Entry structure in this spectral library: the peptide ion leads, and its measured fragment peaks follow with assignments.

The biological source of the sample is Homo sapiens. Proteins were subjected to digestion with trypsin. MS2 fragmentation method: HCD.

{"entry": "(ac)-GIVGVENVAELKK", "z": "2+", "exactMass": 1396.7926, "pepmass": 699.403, "peakList": {"129.10": [36, "y1-H2O"], "130.09": [7, "y1-NH3"], "143.12": 7, "147.11": [11, "y1"], "157.10": [9, "VG internal"], "175.12": 8, "185.13": [20, "a2"], "213.12": [77, "b2"], "242.19": [9, "LK internal"], "244.09": [6, "EN internal"], "275.21": [17, "y2"], "284.20": [16, "a3"], "298.10": 8, "312.19": [50, "b3"], "343.16": [9, "VEN internal"], "369.21": [61, "b4"], "388.29": [16, "y3"], "400.18": [6, "GVEN internal"], "411.19": 5, "414.20": [12, "ENVA internal"], "454.23": 5, "468.28": [9, "b5"], "482.22": 8, "499.25": 10, "517.33": [16, "y4"], "543.24": 7, "543.81": [11, "y10^2+"], "588.37": [27, "y5"], "593.35": [5, "y11^2+"], "682.30": 6, "687.44": [10, "y6"], "801.48": [24, "y7"], "812.41": 9, "912.52": [7, "y8-H2O"], "930.53": [48, "y8"], "1029.59": [15, "y9"], "1068.61": [5, "y10-H2O"], "1069.59": [5, "y10-NH3"], "1086.61": [100, "y10"], "1185.68": [20, "y11"]}}
Confidence in the match: very high, 99%

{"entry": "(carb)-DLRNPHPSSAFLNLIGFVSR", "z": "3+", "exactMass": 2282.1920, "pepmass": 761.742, "peakList": {"120.08": [25, "immonium F"], "129.10": 35, "136.08": 17, "175.12": [35, "y1"], "295.68": 17, "374.70": 51, "381.13": 17, "388.69": [26, "b6^2+"], "401.29": 18, "409.13": 48, "480.16": 35, "500.75": 19, "515.25": [32, "b9-H2O^2+"], "542.27": [22, "b4"], "550.76": [44, "b10-H2O^2+"], "551.20": 21, "559.77": [34, "b10^2+"], "565.31": [88, "y5"], "618.34": 44, "619.31": 22, "633.30": [38, "b11^2+"], "678.39": [80, "y6"], "680.24": 28, "730.44": 24, "733.37": 17, "746.87": [31, "b13^2+"], "776.38": [100, "b6"], "791.48": [36, "y7"], "843.53": 28, "905.52": [82, "y8"], "972.57": 32, "1000.50": 45, "1018.60": [58, "y9"], "1043.61": 67, "1114.64": 45, "1165.67": [35, "y10"], "1236.70": [17, "y11"], "1323.74": [22, "y12"], "1410.78": [22, "y13"], "1507.82": [37, "y14"]}}
Confidence in the match: very high, 99%

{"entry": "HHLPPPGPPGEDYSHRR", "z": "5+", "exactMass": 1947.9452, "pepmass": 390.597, "peakList": {"110.07": [5, "immonium H"], "120.08": 6, "136.08": [6, "immonium Y"], "149.02": 17, "155.08": [3, "PG internal"], "167.03": 6, "175.12": [10, "y1"], "207.11": 3, "210.11": 7, "243.13": [25, "b4^2+"], "252.13": [10, "PPG internal"], "275.13": [6, "b2"], "277.66": 14, "291.66": [24, "b5^2+"], "320.17": 3, "340.19": [4, "b6^2+"], "349.19": [8, "PPPG internal"], "354.70": 4, "359.69": [15, "y5^2+"], "368.70": [43, "b7^2+"], "372.84": [3, "y9^3+"], "376.20": 10, "388.21": [17, "b3"], "399.15": [4, "PGED internal"], "405.19": [4, "y10^3+"], "417.20": [7, "y6^2+"], "467.73": 5, "479.20": 7, "481.73": [4, "y7^2+"], "485.26": [12, "b4"], "506.24": 7, "510.24": [32, "y8^2+"], "549.76": [7, "y9-H2O^2+"], "550.25": [10, "y9-NH3^2+"], "558.76": [100, "y9^2+"], "619.32": 5, "635.80": [4, "y11^2+"], "684.33": [3, "y12^2+"], "718.37": [3, "y5"], "736.39": [5, "b7"]}}
Confidence in the match: very high, 99%